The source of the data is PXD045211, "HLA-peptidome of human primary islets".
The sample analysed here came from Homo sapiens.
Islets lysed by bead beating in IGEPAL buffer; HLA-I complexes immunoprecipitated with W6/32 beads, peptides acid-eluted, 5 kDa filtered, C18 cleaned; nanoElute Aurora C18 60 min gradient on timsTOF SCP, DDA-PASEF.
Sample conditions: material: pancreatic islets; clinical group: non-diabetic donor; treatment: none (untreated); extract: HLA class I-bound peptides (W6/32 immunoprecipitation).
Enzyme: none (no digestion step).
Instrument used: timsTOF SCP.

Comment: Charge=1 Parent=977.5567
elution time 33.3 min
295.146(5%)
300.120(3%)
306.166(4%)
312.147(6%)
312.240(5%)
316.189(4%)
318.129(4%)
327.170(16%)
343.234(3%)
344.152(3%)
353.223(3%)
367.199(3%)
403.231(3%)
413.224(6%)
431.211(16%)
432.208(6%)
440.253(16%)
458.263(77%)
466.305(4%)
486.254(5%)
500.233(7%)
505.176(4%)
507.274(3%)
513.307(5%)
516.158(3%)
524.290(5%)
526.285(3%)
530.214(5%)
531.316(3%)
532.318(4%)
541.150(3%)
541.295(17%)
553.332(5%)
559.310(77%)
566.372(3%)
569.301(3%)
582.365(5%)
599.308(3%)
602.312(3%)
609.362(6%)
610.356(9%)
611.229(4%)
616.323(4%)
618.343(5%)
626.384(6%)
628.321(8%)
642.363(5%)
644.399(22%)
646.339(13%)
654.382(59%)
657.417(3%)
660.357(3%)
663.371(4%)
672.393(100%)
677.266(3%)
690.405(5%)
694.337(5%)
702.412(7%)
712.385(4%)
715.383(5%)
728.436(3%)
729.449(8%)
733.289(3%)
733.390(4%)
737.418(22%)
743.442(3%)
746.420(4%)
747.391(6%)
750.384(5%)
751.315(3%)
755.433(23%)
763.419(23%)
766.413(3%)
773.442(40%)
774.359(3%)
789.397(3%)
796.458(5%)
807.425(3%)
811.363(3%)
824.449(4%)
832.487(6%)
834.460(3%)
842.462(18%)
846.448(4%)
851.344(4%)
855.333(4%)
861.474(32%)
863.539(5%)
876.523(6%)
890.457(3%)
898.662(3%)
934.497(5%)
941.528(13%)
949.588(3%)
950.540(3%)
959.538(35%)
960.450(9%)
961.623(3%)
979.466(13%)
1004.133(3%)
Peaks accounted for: 306.17 y3+; 316.19 internal TIT; 343.23 b3+; 431.21 internal DTIT; 432.21 internal DTIT 13C; 440.25 b4-H2O+; 458.26 b4+; 531.32 a5+; 541.30 b5-H2O+; 559.31 b5+; 644.40 a6+; 654.38 b6-H2O+; 672.39 b6+; 755.43 b7-H2O+; 763.42 y7+; 773.44 b7+; 842.46 b8-H2O+; 959.54 precursor-H2O+
Candidate peptides:
1. TLKDTITSV	0.99
Modified residues: none; Formula: C42H76N10O16; Bonds covered: 6 of 8; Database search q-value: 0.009; Protein match: Conserved oligomeric Golgi complex subunit 5 (COG5, Q9UP83); Observed mass: 976.549 Da